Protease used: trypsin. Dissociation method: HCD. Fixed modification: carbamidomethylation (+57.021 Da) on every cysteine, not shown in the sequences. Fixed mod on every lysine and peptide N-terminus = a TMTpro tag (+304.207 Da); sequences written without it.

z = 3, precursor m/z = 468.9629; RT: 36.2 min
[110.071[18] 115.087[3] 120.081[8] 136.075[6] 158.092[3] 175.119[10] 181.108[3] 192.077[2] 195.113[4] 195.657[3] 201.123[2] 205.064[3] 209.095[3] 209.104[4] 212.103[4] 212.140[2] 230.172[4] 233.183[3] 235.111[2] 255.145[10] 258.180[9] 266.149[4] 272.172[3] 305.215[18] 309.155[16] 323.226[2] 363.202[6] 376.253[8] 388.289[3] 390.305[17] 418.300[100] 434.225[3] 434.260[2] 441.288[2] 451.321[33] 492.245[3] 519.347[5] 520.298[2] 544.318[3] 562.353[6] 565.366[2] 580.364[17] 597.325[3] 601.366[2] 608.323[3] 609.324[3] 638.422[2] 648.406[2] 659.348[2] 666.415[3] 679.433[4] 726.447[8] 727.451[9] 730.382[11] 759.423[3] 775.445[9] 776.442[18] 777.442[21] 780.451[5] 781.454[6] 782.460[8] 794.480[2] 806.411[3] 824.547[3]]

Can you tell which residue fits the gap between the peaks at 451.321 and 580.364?
Observed 129.043, residue mass 129.043, matched to glutamate (E).

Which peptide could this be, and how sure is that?
* IPPNVEK (confidence 95%)

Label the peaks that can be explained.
{"195.113": "internal-PP", "212.103": "internal-PN", "305.215": "tag ion", "309.155": "internal-PPN", "390.305": "a1", "418.300": "b1", "451.321": "y1", "562.353": "y2-H2O", "580.364": "y2", "679.433": "y3", "726.447": "b4", "776.442": "y4-NH3"}

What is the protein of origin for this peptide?
Acetyl-CoA carboxylase 1 (ACACA, Q13085), residues 910 to 916.